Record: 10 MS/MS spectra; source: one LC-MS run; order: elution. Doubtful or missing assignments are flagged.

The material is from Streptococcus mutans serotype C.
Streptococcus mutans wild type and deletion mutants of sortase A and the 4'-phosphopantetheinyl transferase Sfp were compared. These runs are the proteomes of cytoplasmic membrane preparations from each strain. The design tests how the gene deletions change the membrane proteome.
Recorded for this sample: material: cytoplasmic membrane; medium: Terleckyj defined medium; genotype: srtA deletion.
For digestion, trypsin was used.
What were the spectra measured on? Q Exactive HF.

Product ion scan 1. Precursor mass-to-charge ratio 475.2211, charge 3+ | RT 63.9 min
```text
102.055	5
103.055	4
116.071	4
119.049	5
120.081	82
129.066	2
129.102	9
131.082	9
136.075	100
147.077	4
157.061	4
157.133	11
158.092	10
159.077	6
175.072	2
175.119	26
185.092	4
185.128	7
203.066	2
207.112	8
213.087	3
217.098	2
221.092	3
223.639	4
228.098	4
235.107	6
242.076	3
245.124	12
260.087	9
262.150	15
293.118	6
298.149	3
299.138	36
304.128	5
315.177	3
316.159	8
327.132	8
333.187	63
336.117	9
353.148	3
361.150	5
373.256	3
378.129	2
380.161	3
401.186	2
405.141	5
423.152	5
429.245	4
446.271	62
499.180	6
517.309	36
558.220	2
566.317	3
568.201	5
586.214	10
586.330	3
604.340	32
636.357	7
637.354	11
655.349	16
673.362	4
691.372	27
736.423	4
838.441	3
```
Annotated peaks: 175.119 -> y1 +R, 262.150 -> y2 +S, 333.187 -> y3 +A, 446.271 -> y4 +L, 223.639 -> y4++, 517.309 -> y5 +A, 604.340 -> y6 +S, 691.372 -> y7 +S, 838.441 -> y8 +F, 327.132 -> b2 +YY, 499.180 -> b4 +GD, 586.214 -> b5 +S, 158.092 -> y1-NH3, 245.124 -> y2-NH3, 315.177 -> y3-H2O, 316.159 -> y3-NH3, 429.245 -> y4-NH3, 586.330 -> y6-H2O, 673.362 -> y7-H2O, 568.201 -> b5-H2O, 299.138 -> a2, 558.220 -> a5, 131.082 -> internal-SA-CO, 147.077 -> internal-SS-CO, 157.061 -> internal-SS-H2O, 157.133 -> internal-AL-CO, 159.077 -> internal-SA, 175.072 -> internal-SS, 185.128 -> internal-AL, 203.066 -> internal-DS, 207.112 -> internal-SF-CO, 217.098 -> internal-SF-H2O, 221.092 -> internal-YG, 235.107 -> internal-SF, 242.076 -> internal-GDS-H2O, 260.087 -> internal-GDS, 336.117 -> internal-YGD, 423.152 -> internal-YGDS, 120.081 -> imm(F), 136.075 -> imm(Y)
First choice: YYGDSFSSALASR
Conf.: very high
Close rivals: none close
Mods: none
From protein: Foldase protein PrsA (prsA, Q8CVC6)
Position in protein: 90-102
Protein's organism: Streptococcus mutans

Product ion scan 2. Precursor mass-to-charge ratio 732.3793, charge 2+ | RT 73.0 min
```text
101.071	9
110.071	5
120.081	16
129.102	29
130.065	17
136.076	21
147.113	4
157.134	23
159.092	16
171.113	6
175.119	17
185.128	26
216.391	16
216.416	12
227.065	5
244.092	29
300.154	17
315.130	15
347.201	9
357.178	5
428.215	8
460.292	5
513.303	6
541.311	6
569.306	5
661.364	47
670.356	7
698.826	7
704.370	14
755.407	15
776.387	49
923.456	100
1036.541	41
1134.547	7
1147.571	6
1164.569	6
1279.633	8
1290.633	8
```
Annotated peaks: 175.119 -> y1 +R, 347.201 -> y3 +TA, 460.292 -> y4 +L, 661.364 -> y6 +SN, 776.387 -> y7 +D, 923.456 -> y8 +F, 1036.541 -> y9 +L, 1279.633 -> y11 +DQ, 185.128 -> b2 +LA, 300.154 -> b3 +D, 428.215 -> b4 +Q, 1147.571 -> y10-NH3, 670.356 -> b6-H2O, 157.134 -> a2, 244.092 -> internal-DQ, 315.130 -> internal-ADQ, 357.178 -> internal-DQL, 101.071 -> imm(Q), 120.081 -> imm(F)
First choice: LADQLFDSNLTAR
Conf.: very high
Close rivals: none close
Mods: none
From protein: Nucleoid-associated protein (IGS65_002840, A0AAX1K402)
Position in protein: 235-247
Protein's organism: Streptococcus mutans

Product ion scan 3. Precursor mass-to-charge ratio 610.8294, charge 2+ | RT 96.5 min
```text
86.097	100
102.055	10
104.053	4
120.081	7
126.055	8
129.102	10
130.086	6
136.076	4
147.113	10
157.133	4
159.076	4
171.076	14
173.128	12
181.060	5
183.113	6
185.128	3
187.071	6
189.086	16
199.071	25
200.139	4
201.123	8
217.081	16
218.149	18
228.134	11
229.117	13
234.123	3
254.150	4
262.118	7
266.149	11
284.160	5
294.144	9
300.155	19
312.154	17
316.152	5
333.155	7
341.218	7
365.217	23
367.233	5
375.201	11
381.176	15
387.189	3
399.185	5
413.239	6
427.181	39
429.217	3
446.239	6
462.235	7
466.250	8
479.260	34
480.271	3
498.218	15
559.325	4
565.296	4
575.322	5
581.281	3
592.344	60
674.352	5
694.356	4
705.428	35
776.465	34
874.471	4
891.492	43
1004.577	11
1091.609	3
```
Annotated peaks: 147.113 -> y1 +K, 218.149 -> y2 +A, 365.217 -> y3 +F, 479.260 -> y4 +N, 592.344 -> y5 +L, 705.428 -> y6 +I, 776.465 -> y7 +A, 891.492 -> y8 +D, 1004.577 -> y9 +L, 1091.609 -> y10 +S, 217.081 -> b2 +ES, 129.102 -> y1-H2O, 130.086 -> y1-NH3, 200.139 -> y2-H2O, 201.123 -> y2-NH3, 462.235 -> y4-NH3, 575.322 -> y5-NH3, 874.471 -> y8-NH3, 199.071 -> b2-H2O, 312.154 -> b3-H2O, 427.181 -> b4-H2O, 498.218 -> b5-H2O, 102.055 -> a1, 189.086 -> a2, 157.133 -> internal-AI-CO, 159.076 -> internal-DA-CO, 185.128 -> internal-AI, 187.071 -> internal-DA, 228.134 -> internal-LN, 229.117 -> internal-LD, 234.123 -> internal-NF-CO, 262.118 -> internal-NF, 300.155 -> internal-LDA, 316.152 -> internal-SLD, 333.155 -> internal-NFA, 341.218 -> internal-ILN, 375.201 -> internal-LNF, 387.189 -> internal-SLDA, 413.239 -> internal-LDAI, 446.239 -> internal-LNFA, 86.097 -> imm(L/I), 120.081 -> imm(F)
First choice: ESLDAILNFAK
Conf.: very high
Close rivals: none close
Mods: none
From protein: Protein translocase subunit SecA (secA, Q8DSF0)
Position in protein: 652-662
Protein's organism: Streptococcus mutans

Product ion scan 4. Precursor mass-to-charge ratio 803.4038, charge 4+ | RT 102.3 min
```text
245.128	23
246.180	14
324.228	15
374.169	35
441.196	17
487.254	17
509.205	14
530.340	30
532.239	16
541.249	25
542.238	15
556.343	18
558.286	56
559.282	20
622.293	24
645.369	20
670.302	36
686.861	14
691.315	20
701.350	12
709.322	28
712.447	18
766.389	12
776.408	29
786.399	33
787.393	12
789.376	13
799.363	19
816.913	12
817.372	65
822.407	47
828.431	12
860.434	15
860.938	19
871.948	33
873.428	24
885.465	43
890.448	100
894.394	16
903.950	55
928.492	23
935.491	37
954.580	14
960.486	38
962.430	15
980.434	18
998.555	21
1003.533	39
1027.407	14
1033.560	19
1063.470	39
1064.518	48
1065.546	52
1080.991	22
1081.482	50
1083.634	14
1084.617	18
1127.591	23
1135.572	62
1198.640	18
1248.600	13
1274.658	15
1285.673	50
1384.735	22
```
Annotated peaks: 246.180 -> y2 +VK, 556.343 -> y5 +PNV, 712.447 -> y6 +R, 954.580 -> y8 +LE, 1198.640 -> y10 +DE, 1285.673 -> y11 +S, 1384.735 -> y12 +V, 766.389 -> y13++ +M[+15.9949], 816.913 -> y14++ +T, 860.434 -> y15++ +S, 903.950 -> y16++ +S, 960.486 -> y17++ +L, 1065.546 -> y19++ +PL, 890.448 -> y23+++, 542.238 -> b5, 670.302 -> b6 +Q, 817.372 -> b7 +F, 980.434 -> b8 +Y, 1081.482 -> b9 +T, 828.431 -> y15-CH4SO++, 871.948 -> y16-CH4SO++, 928.492 -> y17-CH4SO++, 1033.560 -> y19-CH4SO++, 799.363 -> b7-H2O, 962.430 -> b8-H2O, 1063.470 -> b9-H2O, 789.376 -> a7, 324.228 -> internal-PLL, 441.196 -> internal-PEVD, 860.938 -> y15++ M+1
First choice: TPEVDQFYTPLLSSTM[+15.9949]VSDELERPNVVK
Conf.: very high
Close rivals: none close
Mods: oxidation on M16
From protein: Levansucrase (ftf, P11701)
Position in protein: 478-505
Protein's organism: Streptococcus mutans

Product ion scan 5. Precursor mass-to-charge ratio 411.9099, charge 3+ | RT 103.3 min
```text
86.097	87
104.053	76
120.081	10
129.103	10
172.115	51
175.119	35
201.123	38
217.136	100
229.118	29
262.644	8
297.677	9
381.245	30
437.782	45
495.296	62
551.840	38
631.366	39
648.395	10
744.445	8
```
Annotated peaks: 175.119 -> y1 +R, 648.395 -> y5, 381.245 -> y6++ +L, 437.782 -> y7++ +L, 495.296 -> y8++ +D, 551.840 -> y9++ +I, 631.366 -> y5-NH3, 744.445 -> y6-NH3, 217.136 -> a2, 201.123 -> internal-ID-CO, 229.118 -> internal-ID, 86.097 -> imm(L/I), 104.053 -> imm(M), 120.081 -> imm(F)
First choice: MIDLLGFLRR
Conf.: very high
Close rivals: none close
Mods: none
From protein: Acetyltransferase (IGS65_007985, A0AAX1K1P1)
Position in protein: 58-67
Protein's organism: Streptococcus mutans

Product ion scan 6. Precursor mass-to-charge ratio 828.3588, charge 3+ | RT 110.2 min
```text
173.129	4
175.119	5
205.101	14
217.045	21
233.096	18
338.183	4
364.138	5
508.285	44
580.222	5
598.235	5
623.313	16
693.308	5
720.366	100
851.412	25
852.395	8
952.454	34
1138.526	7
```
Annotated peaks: 175.119 -> y1 +R, 338.183 -> y2 +Y, 508.285 -> y4 +GL, 623.313 -> y5 +D, 720.366 -> y6 +P, 851.412 -> y7 +M, 952.454 -> y8 +T, 1138.526 -> y9 +W, 233.096 -> b2 +TM, 364.138 -> b3 +M, 598.235 -> b5 +AY, 580.222 -> b5-H2O, 693.308 -> b6-H2O, 205.101 -> a2
First choice: TMMAYLSSSGNSDWTMPDGLYR
Conf.: very high
Close rivals: none close
Mods: none
From protein: Penicillin-binding protein PBP1A (pbp1a, A0AAX1K0V0)
Position in protein: 657-678
Protein's organism: Streptococcus mutans

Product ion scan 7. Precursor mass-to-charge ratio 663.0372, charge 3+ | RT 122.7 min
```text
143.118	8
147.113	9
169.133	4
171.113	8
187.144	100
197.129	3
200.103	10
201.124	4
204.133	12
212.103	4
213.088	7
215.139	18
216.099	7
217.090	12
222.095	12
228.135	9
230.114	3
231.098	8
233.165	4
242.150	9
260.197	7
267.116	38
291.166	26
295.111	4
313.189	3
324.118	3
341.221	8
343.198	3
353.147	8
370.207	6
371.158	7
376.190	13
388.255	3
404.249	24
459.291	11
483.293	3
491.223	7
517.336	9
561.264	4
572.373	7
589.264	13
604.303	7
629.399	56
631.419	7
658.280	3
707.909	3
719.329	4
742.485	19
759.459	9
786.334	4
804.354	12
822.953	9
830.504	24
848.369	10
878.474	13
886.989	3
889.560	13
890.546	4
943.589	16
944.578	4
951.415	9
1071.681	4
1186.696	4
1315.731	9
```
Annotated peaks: 147.113 -> y1 +K, 204.133 -> y2 +G, 291.166 -> y3 +S, 404.249 -> y4 +L, 517.336 -> y5 +I, 759.459 -> y7 +EL, 830.504 -> y8 +A, 943.589 -> y9 +L, 1071.681 -> y10 +K, 1186.696 -> y11 +D, 1315.731 -> y12 +E, 707.909 -> y13++ +V, 822.953 -> y15++ +TE, 886.989 -> y16++ +Q, 215.139 -> b2 +TL, 343.198 -> b3 +Q, 878.474 -> y16-NH3++, 197.129 -> b2-H2O, 187.144 -> a2, 201.124 -> internal-LS, 212.103 -> internal-QT-H2O, 213.088 -> internal-TE-H2O, 230.114 -> internal-QT, 231.098 -> internal-TE, 242.150 -> internal-LQ
First choice: TLQTEVEDKLAELILSGK
Conf.: very high
Close rivals: none close
Mods: none

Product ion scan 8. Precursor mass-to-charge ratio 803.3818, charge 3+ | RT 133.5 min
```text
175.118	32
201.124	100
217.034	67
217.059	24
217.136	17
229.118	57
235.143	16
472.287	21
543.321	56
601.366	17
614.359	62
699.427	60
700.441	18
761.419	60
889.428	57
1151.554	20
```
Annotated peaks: 175.118 -> y1 +R, 472.287 -> y4 +SPI, 543.321 -> y5 +A, 614.359 -> y6 +A, 761.419 -> y7 +F, 229.118 -> b2 +DL, 201.124 -> a2
First choice: DLVFGNEHFYDYFFAASPIR
Conf.: high
Close rivals: none close
Mods: none
From protein: Phosphoenolpyruvate carboxylase (ppc, Q8DV10)
Position in protein: 697-716
Protein's organism: Streptococcus mutans

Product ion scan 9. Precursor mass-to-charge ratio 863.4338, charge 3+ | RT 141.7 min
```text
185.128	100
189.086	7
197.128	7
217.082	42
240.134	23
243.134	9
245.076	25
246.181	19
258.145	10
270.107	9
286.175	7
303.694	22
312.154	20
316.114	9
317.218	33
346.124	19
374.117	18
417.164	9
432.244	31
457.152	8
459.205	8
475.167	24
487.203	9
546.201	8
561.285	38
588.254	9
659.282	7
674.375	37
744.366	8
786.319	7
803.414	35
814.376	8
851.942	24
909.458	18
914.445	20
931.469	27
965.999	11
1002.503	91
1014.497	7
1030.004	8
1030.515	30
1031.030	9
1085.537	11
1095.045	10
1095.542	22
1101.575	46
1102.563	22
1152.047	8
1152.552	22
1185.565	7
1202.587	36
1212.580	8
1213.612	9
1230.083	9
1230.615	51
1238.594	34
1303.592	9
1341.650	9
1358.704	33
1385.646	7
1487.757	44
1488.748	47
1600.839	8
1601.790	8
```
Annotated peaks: 1101.575 -> y8, 814.376 -> y12++, 1230.615 -> y20++, 1487.757 -> b13, 1488.748 -> b13 M+1
First choice: QAVGVLFM[+15.9949]VEPWNFPFYQIMR
Conf.: very low
Close rivals: ATDTGDRTTRTSGVAVIEGNNPSLR (very low); QAVGVLFMVEPWNFPFYQIM[+15.9949]R (very low)

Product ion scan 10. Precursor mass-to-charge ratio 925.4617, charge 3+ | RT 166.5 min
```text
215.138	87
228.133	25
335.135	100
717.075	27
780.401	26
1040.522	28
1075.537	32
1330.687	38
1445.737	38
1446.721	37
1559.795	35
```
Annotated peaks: 1075.537 -> y8, 1330.687 -> y11 +AAI, 1445.737 -> y12 +D, 215.138 -> b2 +TI, 228.133 -> internal-IN, 335.135 -> internal-NGY
First choice: TINGYFATANYLDAAIKDFFDYLK
Conf.: low
Close rivals: none close